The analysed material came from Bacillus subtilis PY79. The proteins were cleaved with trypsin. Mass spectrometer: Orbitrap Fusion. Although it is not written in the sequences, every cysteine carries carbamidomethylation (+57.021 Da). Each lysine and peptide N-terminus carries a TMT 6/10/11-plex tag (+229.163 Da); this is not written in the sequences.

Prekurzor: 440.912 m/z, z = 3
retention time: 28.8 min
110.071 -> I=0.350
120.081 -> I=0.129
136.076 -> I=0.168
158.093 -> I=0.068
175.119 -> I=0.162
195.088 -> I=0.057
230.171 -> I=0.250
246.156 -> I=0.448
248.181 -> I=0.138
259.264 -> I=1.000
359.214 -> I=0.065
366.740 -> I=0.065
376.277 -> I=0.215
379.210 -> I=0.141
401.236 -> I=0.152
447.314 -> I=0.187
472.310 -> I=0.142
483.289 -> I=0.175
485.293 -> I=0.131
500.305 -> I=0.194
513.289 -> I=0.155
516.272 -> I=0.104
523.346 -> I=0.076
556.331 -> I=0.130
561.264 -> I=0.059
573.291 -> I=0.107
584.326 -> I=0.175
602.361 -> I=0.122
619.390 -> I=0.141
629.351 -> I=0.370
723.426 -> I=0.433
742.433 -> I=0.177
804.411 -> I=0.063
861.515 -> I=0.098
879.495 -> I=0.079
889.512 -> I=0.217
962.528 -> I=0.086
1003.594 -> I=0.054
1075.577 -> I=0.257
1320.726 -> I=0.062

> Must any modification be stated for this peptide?
Yes, the peptide is modified: deamidation on N7.

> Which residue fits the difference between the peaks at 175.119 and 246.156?
A gap of 71.037 fits alanine (A), residue mass 71.037.

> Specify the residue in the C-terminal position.
The residue is arginine (R).

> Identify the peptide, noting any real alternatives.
{"RNFIEAN(deam)AR": "confident, 99%"}

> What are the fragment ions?
imm. F = 120.081, y1-NH3+ = 158.093, y1+ = 175.119, tag ion = 230.171, y2+ = 246.156, b2-NH3+ = 483.289, y5+ = 561.264, a3+ = 619.390, a5+ = 861.515, b5+ = 889.512, b7+ = 1075.577, p+ = 1320.726

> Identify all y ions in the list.
y1, y2 and y5.